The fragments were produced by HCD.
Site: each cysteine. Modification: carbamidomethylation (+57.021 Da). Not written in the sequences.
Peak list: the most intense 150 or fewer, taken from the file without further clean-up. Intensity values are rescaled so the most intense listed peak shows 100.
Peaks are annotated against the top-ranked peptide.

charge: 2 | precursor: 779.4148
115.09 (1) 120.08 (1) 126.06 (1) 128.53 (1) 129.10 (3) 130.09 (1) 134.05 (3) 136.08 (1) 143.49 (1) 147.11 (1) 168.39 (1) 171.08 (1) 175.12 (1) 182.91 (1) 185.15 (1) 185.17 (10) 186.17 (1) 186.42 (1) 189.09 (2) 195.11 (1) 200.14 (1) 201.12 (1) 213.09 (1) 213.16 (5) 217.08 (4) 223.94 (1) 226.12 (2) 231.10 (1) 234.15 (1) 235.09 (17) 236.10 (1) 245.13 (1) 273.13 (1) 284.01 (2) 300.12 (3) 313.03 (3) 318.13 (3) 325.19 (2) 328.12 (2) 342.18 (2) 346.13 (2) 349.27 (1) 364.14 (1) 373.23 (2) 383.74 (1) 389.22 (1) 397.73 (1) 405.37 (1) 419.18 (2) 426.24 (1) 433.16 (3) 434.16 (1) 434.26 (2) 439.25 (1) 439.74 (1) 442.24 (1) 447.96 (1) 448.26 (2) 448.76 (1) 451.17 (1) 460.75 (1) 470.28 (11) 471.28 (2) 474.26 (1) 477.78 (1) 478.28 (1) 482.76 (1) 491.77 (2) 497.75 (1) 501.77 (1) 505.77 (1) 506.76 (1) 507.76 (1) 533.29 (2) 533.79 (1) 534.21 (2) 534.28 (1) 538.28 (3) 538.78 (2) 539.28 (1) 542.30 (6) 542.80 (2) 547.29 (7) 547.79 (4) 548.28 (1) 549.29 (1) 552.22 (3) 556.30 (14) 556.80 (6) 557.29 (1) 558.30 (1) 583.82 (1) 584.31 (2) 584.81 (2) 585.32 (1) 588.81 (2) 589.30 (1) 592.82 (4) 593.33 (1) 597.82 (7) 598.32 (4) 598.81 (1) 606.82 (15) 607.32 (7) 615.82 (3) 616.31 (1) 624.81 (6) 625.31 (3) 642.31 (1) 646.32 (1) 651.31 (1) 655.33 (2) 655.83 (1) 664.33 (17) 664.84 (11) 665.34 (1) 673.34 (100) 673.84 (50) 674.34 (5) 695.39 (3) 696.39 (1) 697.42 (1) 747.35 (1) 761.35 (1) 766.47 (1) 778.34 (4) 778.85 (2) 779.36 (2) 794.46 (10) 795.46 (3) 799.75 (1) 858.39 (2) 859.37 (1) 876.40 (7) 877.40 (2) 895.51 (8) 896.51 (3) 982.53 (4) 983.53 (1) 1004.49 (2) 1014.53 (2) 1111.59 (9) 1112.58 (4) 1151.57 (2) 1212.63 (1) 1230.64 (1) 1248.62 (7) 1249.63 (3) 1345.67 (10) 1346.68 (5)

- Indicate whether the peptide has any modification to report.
  The answer is no.

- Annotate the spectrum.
  y1 +D	134.05
y2 +T	235.09
y3 +E	364.14
y4 +S	451.17
y5 +T	552.22
y8 +PQV	876.40
y9 +K	1004.49
y10 +F	1151.57
y11 +P	1248.62
y11^2	624.81
y12 +P	1345.67
y12^2	673.34
b2 +LV	213.16
y2-H2O	217.08
y3-H2O	346.13
y4-H2O	433.16
y5-H2O	534.21
y8-H2O	858.39
y8-NH3	859.37
y12-H2O^2	664.33
a2	185.17
int TS-H2O	171.08
int TS	189.09
int PP	195.11
int VT	201.12
int ET-H2O	213.09
int PQ	226.12
int ET	231.10
int PF	245.13
int TSE-H2O	300.12
int TSE	318.13
int PQV	325.19
int PPF	342.18
int PFK	373.23
int TSET	419.18
int PPFK	470.28
int PQVTSE	642.31
int PPFKPQ	695.39
imm. F	120.08
a2 isotope	186.17
y2 isotope	236.10
y4-H2O isotope	434.16
int PPFK isotope	471.28
y11^2 isotope	625.31
y12-H2O^2 isotope	664.84
y12-H2O^2 2nd isotope	665.34
y12^2 isotope	673.84
y12^2 2nd isotope	674.34
int PPFKPQ isotope	696.39
y8 isotope	877.40
y11 isotope	1249.63
y12 isotope	1346.68

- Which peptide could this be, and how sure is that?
  #1 LVPPFKPQVTSETD - 0.99